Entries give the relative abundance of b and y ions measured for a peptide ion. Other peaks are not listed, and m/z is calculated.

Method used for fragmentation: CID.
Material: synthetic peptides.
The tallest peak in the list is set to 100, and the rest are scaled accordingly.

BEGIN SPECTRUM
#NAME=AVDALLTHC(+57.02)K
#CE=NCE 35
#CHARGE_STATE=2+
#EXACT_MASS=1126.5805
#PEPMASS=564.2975
MZ, Rel. Int., label
171.113, 7, b2
286.140, 23, b3
307.143, 44, y2
329.671, 10, y5(2+)
357.177, 26, b4
386.213, 3, y6(2+)
421.731, 23, y7(2+)
444.202, 27, y3
470.261, 33, b5
479.245, 48, y8(2+)
528.779, 15, y9(2+)
545.250, 86, y4
583.345, 15, b6
658.334, 100, y5
684.393, 9, b7
771.418, 45, y6
821.452, 28, b8
842.455, 25, y7
957.482, 64, y8
981.482, 10, b9
END SPECTRUM

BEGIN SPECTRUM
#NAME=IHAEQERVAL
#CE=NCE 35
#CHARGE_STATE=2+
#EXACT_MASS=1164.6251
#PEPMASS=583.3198
MZ, Rel. Int., label
251.150, 46, b2
322.187, 13, b3
432.720, 12, b7(2+)
451.230, 5, b4
458.309, 9, y4
482.254, 39, b8(2+)
517.773, 96, b9(2+)
526.778, 78, y9(2+)
708.331, 4, b6
715.410, 10, y6
844.452, 19, y7
864.432, 3, b7
915.489, 100, y8
963.501, 2, b8
END SPECTRUM

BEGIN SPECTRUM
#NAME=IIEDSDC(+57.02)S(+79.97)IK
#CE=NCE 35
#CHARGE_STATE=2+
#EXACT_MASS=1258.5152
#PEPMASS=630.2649
MZ, Rel. Int., label
227.175, 35, b2
260.197, 2, y2
356.218, 11, b3
395.146, 1, y6(2+)
427.195, 7, y3
471.245, 8, b4
517.181, 9, y8(2+)
558.277, 4, b5
573.723, 13, y9(2+)
587.226, 10, y4
673.304, 5, b6
702.253, 9, y5
789.285, 19, y6
833.335, 4, b7
904.312, 40, y7
1033.354, 100, y8
1113.417, 2, b9
1146.438, 5, y9
END SPECTRUM

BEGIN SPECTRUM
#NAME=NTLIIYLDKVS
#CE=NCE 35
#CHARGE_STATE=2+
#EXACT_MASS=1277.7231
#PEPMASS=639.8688
MZ, Rel. Int., label
205.118, 3, y2
216.098, 1, b2
281.166, 2, y5(2+)
329.182, 3, b3
333.213, 3, y3
419.239, 11, y7(2+)
442.266, 9, b4
448.240, 4, y4
532.324, 5, y9(2+)
537.813, 74, b9(2+)
555.350, 22, b5
561.324, 9, y5
582.847, 17, y10(2+)
587.348, 100, b10(2+)
718.413, 13, b6
724.388, 10, y6
831.497, 5, b7
837.472, 12, y7
946.524, 9, b8
950.556, 4, y8
1063.640, 3, y9
1074.619, 95, b9
1173.688, 13, b10
END SPECTRUM

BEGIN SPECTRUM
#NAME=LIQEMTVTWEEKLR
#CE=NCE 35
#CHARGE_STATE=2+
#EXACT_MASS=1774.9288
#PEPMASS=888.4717
MZ, Rel. Int., label
288.203, 5, y2
355.234, 6, b3
416.298, 12, y3
481.259, 1, y7(2+)
484.277, 13, b4
545.341, 17, y4
581.317, 3, y9(2+)
615.317, 11, b5
646.837, 5, y10(2+)
674.383, 28, y5
711.358, 8, y11(2+)
716.365, 7, b6
744.874, 7, b12(2+)
775.388, 80, y12(2+)
801.416, 2, b13(2+)
815.433, 8, b7
831.930, 10, y13(2+)
860.462, 56, y6
916.481, 3, b8
961.510, 100, y7
1060.579, 43, y8
1102.560, 2, b9
1161.626, 66, y9
1231.603, 3, b10
1292.667, 30, y10
1360.645, 2, b11
1421.709, 27, y11
1488.740, 2, b12
1549.768, 10, y12
1601.824, 7, b13
END SPECTRUM

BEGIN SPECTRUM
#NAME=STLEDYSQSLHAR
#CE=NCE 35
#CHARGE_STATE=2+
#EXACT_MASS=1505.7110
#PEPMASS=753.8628
MZ, Rel. Int., label
246.156, 14, y2
302.171, 2, b3
383.215, 43, y3
399.714, 1, y7(2+)
431.214, 7, b4
481.246, 6, y8(2+)
496.299, 28, y4
538.760, 13, y9(2+)
546.241, 13, b5
583.331, 63, y5
603.281, 26, y10(2+)
659.823, 69, y11(2+)
709.304, 13, b6
710.347, 9, y12(2+)
711.390, 39, y6
796.336, 7, b7
798.422, 100, y7
924.395, 6, b8
961.485, 79, y8
1011.427, 7, b9
1076.512, 79, y9
1124.511, 6, b10
1205.555, 32, y10
1261.570, 33, b11
1318.639, 7, y11
1332.607, 17, b12
END SPECTRUM

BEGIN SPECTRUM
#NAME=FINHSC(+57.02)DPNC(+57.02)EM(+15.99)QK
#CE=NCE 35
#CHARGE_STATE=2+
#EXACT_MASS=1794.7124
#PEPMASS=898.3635
MZ, Rel. Int., label
422.207, 4, y3
512.262, 6, b4
551.249, 3, y4
599.294, 7, b5
711.280, 19, y5
759.324, 13, b6
761.281, 3, b12(2+)
768.287, 22, y12(2+)
825.323, 6, y6
874.351, 100, b7
922.376, 94, y7
1037.403, 7, y8
1085.447, 4, b9
1197.433, 10, y9
1245.478, 3, b10
1284.465, 20, y10
1374.520, 7, b11
1421.524, 4, y11
1521.556, 3, b12
END SPECTRUM

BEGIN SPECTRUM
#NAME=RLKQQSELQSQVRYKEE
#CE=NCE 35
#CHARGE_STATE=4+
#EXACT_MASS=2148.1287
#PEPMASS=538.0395
MZ, Rel. Int., label
242.126, 12, y5(3+)
263.677, 7, b4(2+)
270.192, 20, b2
277.103, 4, y2
284.634, 1, y4(2+)
327.706, 8, b5(2+)
328.526, 5, b8(3+)
362.685, 15, y5(2+)
371.222, 11, b6(2+)
389.532, 1, y9(3+)
398.287, 39, b3
400.223, 6, b10(3+)
405.198, 5, y3
412.219, 6, y6(2+)
427.226, 15, y10(3+)
435.743, 18, b7(2+)
442.909, 2, b11(3+)
470.240, 4, y11(3+)
475.932, 4, b12(3+)
476.248, 5, y7(2+)
492.285, 22, b8(2+)
499.251, 2, y12(3+)
519.764, 19, y8(2+)
526.346, 23, b4
527.966, 9, b13(3+)
556.315, 16, b9(2+)
568.261, 10, y4
582.320, 29, b14(3+)
583.794, 22, y9(2+)
584.623, 17, y14(3+)
599.831, 9, b10(2+)
625.018, 66, b15(3+)
627.322, 4, y15(3+)
640.336, 100, y10(2+)
654.405, 13, b5
663.860, 11, b11(2+)
665.016, 8, y16(3+)
668.032, 98, b16(3+)
704.857, 62, y11(2+)
713.394, 4, b12(2+)
724.362, 17, y5
741.437, 3, b6
748.373, 88, y12(2+)
791.445, 5, b13(2+)
812.402, 10, y13(2+)
823.431, 11, y6
870.479, 5, b7
872.976, 5, b14(2+)
876.432, 3, y14(2+)
937.024, 6, b15(2+)
940.479, 2, y15(2+)
951.489, 4, y7
983.563, 4, b8
1038.521, 13, y8
1166.580, 2, y9
END SPECTRUM